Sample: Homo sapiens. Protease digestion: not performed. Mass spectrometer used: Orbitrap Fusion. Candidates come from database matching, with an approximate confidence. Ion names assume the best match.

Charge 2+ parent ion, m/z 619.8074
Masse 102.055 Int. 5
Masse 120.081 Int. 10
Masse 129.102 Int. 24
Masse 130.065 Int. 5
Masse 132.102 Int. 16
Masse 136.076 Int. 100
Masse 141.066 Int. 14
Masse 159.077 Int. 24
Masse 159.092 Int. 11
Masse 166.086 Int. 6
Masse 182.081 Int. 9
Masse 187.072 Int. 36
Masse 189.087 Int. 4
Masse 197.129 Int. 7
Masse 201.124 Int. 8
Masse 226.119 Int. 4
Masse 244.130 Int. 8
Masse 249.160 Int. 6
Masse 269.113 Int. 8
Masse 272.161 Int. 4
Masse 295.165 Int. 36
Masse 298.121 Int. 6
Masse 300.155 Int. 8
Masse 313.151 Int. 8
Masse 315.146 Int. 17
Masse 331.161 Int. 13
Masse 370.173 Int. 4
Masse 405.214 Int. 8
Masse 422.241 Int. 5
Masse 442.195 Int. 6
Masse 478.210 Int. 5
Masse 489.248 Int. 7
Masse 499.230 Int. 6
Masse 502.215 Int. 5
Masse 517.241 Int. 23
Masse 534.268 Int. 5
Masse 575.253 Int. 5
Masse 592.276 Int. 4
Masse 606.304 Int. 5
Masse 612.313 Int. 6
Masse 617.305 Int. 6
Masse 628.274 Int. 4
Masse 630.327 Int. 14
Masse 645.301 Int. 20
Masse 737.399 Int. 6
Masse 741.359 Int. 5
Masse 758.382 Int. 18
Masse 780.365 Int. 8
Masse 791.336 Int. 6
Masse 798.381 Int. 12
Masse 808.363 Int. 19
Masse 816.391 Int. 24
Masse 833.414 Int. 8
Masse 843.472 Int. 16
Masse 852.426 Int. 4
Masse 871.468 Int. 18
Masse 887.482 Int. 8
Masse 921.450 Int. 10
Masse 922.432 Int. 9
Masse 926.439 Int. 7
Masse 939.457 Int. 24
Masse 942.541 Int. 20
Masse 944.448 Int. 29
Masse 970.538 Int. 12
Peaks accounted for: 102.055: E immonium | 132.102: y(1) | 136.076: Y immonium | 159.077: a(2) | 159.092: W immonium | 187.072: b(2) | 201.124: int(IS) | 244.130: int(DK) | 272.161: a(3) | 295.165: y(2) | 300.155: b(3) | 313.151: int(SDK-H2O) | 315.146: int(WQ) | 331.161: int(SDK) | 405.214: y(3)-H2O | 478.210: int(WQY) | 502.215: b(5) | 517.241: int(SDKW) | 592.276: y(4)-NH3 | 606.304: int(KWQY) | 737.399: y(5) | 798.381: b(7)-H2O | 816.391: b(7) | 852.426: y(6) | 921.450: y(7)-H2O | 922.432: y(7)-NH3 | 926.439: b(8)-H2O | 939.457: y(7) | 944.448: b(8)
Possible peptides:
#1 GEISDKWQYI | almost certain, 99%
Mods: none
Monoisotopic mass: 1237.5979 Da
Mass error: +1.9 ppm
Matched intensity: 59%
Bond coverage: 7 of 9
Source protein: CXXC motif containing zinc binding protein (CZIB, Q9NWV4)
Residues the ladder does not order: G1-E2, K6-W7